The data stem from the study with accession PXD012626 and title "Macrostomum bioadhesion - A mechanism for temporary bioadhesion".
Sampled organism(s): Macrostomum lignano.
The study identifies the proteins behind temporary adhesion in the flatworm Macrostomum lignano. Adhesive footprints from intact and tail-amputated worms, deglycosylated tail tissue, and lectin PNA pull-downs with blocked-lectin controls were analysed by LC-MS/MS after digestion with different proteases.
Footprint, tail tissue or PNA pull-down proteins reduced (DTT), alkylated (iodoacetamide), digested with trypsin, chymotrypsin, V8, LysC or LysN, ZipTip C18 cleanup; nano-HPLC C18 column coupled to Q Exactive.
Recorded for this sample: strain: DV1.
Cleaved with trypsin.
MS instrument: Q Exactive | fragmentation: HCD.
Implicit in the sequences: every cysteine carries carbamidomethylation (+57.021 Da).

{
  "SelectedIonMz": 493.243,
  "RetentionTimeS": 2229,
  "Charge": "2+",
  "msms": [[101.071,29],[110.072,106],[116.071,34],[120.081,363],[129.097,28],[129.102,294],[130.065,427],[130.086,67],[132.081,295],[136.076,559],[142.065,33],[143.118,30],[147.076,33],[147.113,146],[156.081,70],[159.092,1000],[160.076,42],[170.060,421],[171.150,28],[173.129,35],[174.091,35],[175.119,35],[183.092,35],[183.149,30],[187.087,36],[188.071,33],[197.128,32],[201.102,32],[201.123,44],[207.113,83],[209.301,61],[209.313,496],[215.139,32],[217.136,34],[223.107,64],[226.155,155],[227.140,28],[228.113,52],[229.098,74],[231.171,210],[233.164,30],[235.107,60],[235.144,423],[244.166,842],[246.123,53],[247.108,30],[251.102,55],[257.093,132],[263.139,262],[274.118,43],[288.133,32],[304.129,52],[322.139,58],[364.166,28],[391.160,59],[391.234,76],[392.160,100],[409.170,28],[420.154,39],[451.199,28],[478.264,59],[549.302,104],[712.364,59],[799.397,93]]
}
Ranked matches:
* WSYASFPK [firm]
Formula: C49H64N10O12
Measured neutral mass: 984.471 Da
Residues whose order the peaks leave open: none
Explained peaks:
y1	147.113
y2	244.166
y3	391.234
y4	478.264
y5	549.302
y6	712.364
y7	799.397
b2	274.118
y1-H2O	129.102
y1-NH3	130.086
y2-H2O	226.155
y2-NH3	227.140
a2	246.123
internal YA-CO	207.113
internal SY-CO	223.107
internal YA	235.107
internal SY	251.102
internal SYA-H2O	304.129
internal SYA	322.139
internal SYAS	409.170
imm. F	120.081
imm. Y	136.076
imm. W	159.092